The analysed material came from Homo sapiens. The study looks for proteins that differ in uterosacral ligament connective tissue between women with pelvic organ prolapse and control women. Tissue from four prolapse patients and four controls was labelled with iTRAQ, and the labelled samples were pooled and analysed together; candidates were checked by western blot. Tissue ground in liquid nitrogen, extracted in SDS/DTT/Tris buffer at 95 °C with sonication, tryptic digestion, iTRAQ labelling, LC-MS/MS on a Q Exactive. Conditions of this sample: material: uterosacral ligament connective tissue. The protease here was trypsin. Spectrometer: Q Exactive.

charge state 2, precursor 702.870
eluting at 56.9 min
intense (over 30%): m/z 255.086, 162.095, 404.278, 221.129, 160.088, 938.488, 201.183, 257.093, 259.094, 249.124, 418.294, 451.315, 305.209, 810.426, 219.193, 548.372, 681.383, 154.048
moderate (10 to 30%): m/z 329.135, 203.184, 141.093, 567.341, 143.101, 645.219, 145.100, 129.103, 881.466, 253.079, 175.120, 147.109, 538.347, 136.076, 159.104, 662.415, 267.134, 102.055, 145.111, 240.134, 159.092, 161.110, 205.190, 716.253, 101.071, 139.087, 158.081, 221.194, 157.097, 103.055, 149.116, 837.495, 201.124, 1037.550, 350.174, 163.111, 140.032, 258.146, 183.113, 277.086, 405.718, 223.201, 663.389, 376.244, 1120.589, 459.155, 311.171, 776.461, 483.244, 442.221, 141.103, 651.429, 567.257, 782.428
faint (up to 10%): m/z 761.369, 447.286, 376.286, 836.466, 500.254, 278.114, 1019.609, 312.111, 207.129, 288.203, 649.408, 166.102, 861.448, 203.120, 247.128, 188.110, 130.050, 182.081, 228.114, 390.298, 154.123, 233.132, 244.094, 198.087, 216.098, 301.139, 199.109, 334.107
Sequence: (itraq8)-VYNEAGVTFT
ID confidence: high, 99%
Close rivals: nothing close
PTMs: an iTRAQ 8-plex tag on the N-terminus
Molecular formula: C57[13C]7H97N14[15N]O20
Share of listed intensity explained: 22%
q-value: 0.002
Protein match: Glutamate dehydrogenase 1, mitochondrial (GLUD1, P00367)
Location: 549-558
Measured neutral mass: 1403.725 Da
Stretches of unproven order: F9-T10
Identified fragments: 102.055 y1-H2O, 136.076 imm(Y), 249.124 y2-H2O, 267.134 y2, 305.209 tag ion, 376.286 a1, 404.278 b1, 567.341 b2, 681.383 b3, 782.428 a4, 810.426 b4, 881.466 b5, 938.488 b6, 1037.550 b7, 1120.589 b8-H2O